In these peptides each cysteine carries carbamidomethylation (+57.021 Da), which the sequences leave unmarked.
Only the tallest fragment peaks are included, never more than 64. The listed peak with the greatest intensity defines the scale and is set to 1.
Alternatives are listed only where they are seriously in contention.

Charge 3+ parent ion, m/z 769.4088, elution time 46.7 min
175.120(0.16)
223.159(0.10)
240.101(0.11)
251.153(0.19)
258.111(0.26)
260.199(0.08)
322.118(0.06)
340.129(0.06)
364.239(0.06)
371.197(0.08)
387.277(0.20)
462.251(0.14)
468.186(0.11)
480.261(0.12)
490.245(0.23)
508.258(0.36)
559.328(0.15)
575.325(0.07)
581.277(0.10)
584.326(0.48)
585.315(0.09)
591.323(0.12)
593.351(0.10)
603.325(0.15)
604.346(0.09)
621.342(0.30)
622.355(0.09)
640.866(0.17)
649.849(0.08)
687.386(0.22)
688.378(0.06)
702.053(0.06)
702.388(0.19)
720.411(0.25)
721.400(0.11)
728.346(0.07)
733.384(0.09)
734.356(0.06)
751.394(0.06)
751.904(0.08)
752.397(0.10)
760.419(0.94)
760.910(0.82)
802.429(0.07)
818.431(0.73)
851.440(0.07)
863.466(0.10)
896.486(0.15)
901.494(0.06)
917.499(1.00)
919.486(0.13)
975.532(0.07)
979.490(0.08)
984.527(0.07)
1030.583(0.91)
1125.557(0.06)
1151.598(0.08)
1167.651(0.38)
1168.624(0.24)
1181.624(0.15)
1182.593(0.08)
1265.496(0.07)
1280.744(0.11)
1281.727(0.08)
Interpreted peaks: y2 at 260.199; y10 at 1181.624; y10 2+ at 591.323; y13 2+ at 733.384; y15 2+ at 863.466; y18 3+ at 702.053; b3 at 340.129; b4 at 468.186; b5 at 581.277; b6 at 728.346; b10 at 1125.557; y17-NH3 2+ at 975.532; b3-H2O at 322.118
Hits:
1) DSHQLFIGNLPHEVDKSELK (prob. 65%)
2) something else (prob. 35%)

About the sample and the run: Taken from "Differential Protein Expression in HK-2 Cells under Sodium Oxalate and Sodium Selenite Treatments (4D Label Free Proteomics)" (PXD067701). Organism of origin: Homo sapiens. Conditions of this sample: strain: HK-2; material: cells. Protein cleavage by trypsin. MS instrument: Q Exactive | fragmentation: HCD.